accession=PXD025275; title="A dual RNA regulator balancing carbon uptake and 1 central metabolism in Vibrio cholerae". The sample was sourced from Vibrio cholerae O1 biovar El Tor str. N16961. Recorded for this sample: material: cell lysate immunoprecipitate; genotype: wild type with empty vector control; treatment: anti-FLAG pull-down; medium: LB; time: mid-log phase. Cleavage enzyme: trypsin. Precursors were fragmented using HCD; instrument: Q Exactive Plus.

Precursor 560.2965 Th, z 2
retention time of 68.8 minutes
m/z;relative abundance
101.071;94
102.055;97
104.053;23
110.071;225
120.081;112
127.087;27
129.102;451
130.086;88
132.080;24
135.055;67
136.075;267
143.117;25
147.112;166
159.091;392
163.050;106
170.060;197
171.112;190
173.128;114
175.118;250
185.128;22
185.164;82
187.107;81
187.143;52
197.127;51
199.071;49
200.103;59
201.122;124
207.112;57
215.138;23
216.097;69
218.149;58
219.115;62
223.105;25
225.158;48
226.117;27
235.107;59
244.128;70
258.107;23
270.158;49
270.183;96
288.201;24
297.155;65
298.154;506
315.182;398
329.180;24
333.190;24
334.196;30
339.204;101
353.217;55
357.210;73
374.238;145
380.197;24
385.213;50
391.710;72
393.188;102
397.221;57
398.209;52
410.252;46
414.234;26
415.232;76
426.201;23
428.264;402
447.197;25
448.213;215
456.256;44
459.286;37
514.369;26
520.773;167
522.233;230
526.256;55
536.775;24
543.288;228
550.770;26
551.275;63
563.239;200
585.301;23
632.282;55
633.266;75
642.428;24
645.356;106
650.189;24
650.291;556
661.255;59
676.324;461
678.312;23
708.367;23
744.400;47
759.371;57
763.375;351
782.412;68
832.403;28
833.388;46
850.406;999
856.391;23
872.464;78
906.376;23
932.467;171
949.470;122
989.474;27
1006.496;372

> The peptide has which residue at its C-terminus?
R, that is, arginine.

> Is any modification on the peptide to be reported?
No, there is none to report.

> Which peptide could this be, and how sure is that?
LGVSIQEMSR (99%)

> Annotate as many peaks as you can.
850.406 = y7 | 650.291 = y5 | 1006.496 = y9 | 763.375 = y6 | 175.118 = y1 | 522.233 = y4 | 171.112 = b2 | 949.470 = y8 | 393.188 = y3 | 339.204 = b4-H2O | 102.055 = immonium E | 270.183 = b3 | 101.071 = immonium Q | 633.266 = y5-NH3 | 357.210 = b4 | 244.128 = internal-GVS | 632.282 = y5-H2O | 833.388 = y7-NH3 | 832.403 = y7-H2O | 989.474 = y9-NH3 | 226.117 = internal-GVS-H2O | 143.117 = a2 | 329.180 = internal-SIQ | 104.053 = immonium M

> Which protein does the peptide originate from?
23S rRNA (guanosine-2'-O-)-methyltransferase RlmB (rlmB, Q9KNY2), residues 47 to 56.

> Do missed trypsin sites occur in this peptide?
The peptide contains none.

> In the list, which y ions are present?
y1, y3, y4, y5, y6, y7, y8 and y9.

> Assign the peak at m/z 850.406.
Ion: y7. m/z: 850.406. Corresponds to the last 7 residues (SIQEMSR), charge 1+.